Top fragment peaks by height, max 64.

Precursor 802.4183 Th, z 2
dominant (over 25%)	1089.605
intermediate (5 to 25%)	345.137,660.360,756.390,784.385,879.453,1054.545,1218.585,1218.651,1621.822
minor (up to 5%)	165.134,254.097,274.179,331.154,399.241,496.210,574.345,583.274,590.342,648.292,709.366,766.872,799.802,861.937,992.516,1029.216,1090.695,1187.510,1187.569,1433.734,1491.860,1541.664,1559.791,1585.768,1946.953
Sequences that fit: {"AVSQEPISLEEFVR": 0.75, "other": 0.25}
Precursor neutral mass: 1602.822 Da
Peak annotations: {"1089.605": "y9", "879.453": "y7", "1054.545": "b10", "1218.651": "y10", "1433.734": "y12"}

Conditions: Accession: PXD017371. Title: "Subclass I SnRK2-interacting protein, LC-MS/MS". Sample origin: Arabidopsis thaliana. The sample: material: seedlings, GFP immunoprecipitate; extract: anti-GFP co-immunoprecipitation. Digestion: trypsin. Recorded on TripleTOF 5600.